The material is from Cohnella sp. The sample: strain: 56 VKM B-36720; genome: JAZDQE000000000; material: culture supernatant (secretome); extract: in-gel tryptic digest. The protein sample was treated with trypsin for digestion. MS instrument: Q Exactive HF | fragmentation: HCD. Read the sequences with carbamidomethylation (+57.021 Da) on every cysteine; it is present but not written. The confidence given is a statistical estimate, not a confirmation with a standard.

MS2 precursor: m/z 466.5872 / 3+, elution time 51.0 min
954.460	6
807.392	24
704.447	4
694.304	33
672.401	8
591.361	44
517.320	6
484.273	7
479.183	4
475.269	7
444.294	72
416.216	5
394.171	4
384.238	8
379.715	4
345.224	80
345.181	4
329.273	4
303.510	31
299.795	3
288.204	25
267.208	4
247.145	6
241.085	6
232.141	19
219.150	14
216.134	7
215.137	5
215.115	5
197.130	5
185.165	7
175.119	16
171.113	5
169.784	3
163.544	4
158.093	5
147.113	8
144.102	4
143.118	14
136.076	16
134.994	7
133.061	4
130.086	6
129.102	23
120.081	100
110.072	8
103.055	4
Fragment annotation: y1 (175.119) | y2 (232.141) | y3 (345.224) | y4 (444.294) | y5 (591.361) | y6 (704.447) | b2 (216.134) | b4 (416.216) | b6 (694.304) | b7 (807.392) | b8 (954.460) | y1-NH3 (158.093) | y2-NH3 (215.115) | int IG-CO (143.118) | int IG (171.113) | int FV-CO (219.150) | int FV (247.145) | imm(F) (120.081) | imm(Y) (136.076)
Putative peptide: SKAEYDLFVIGR - near certain
PTMs: none
Chemical formula: C64H100N16O19
Calculated mass: 1396.7351 Da
Error: +3.4 ppm
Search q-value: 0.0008
Order not fixed by the main ion series: S1-K2, A3-E4, Y5-D6